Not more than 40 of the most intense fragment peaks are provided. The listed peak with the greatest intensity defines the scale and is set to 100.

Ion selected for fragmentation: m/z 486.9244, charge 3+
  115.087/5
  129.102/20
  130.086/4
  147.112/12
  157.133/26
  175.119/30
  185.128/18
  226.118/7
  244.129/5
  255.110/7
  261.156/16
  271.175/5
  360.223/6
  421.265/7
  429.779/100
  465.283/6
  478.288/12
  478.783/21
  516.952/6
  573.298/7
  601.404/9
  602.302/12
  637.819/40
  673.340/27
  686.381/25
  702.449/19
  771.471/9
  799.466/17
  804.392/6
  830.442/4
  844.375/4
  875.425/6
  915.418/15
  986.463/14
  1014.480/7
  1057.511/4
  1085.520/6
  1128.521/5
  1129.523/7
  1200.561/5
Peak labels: 147.112 y1, 261.156 y2, 360.223 y3, 830.442 y7, 602.302 y11++, 637.819 y12++, 673.340 y13++, 185.128 b2, 129.102 y1-H2O, 130.086 y1-NH3, 244.129 y2-NH3, 157.133 a2
Peptide: IAAGCGRPLMEVNK [99%]
Mods: none
Precursor mass error: +2.1 ppm
Backbone bonds with an ion: 7 of 13
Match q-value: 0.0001
Protein: Signal recognition particle protein (ffh, B2UPS9)
Species: Akkermansia muciniphila
Precursor neutral mass: 1457.751 Da
Likely interfering peptide: DRTSLLIR (2+, m/z 487.29): 175.119 y1, 573.298 b5, 601.404 y5, 686.381 b6, 702.449 y6, 799.466 b7

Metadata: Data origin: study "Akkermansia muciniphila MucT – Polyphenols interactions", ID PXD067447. Sample: Akkermansia muciniphila ATCC BAA-835. The digest was prepared with trypsin. The instrument was Orbitrap Exploris 480, and the fragmentation method was HCD.